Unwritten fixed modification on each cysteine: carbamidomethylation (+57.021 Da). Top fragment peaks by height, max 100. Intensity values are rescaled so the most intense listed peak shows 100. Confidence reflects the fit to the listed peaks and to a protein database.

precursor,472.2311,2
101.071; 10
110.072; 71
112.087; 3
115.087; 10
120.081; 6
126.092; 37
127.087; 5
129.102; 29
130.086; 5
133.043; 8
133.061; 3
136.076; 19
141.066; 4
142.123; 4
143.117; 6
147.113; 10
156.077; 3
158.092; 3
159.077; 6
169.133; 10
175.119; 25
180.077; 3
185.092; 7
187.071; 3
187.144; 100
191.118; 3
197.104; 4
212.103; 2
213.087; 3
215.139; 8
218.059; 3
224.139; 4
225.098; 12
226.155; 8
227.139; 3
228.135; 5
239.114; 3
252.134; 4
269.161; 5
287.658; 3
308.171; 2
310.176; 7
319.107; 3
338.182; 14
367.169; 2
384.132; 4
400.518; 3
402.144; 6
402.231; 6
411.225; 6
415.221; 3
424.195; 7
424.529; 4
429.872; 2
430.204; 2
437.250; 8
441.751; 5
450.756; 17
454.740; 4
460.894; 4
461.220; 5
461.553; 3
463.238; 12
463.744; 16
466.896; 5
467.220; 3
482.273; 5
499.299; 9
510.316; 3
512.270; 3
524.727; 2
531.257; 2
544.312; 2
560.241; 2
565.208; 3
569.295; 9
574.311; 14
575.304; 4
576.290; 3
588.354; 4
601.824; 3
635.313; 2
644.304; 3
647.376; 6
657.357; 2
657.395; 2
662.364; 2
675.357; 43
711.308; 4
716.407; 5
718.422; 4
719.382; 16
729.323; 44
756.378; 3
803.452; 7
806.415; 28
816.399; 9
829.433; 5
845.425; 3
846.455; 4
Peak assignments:
129.102 → y1-H2O
130.086 → y1-NH3
133.043 → immonium C(cam)
136.076 → immonium Y
147.113 → y1
187.144 → a2
215.139 → b2
310.176 → y2
319.107 → int CGT
411.225 → y3
512.270 → y4
569.295 → y5
711.308 → y6-H2O
729.323 → y6
Potential peptides: {"TICGTTYK": "99%"}
PTMs: only the fixed ones
Theoretical neutral mass: 942.4481 Da
Error: -0.4 ppm
Share of listed intensity explained: 29%
Cleavages seen: 6 of 7
Species: Streptomyces coelicolor
Precursor neutral mass: 942.448 Da

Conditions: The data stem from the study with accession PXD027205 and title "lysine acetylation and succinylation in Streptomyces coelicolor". Species: Streptomyces coelicolor. The sample: strain: M145; material: mycelium cells; medium: TSB with 50 mM glucose; time: log phase, 2 days. The sample was digested using trypsin. Mass spectrometer Q Exactive HF-X, fragmentation HCD.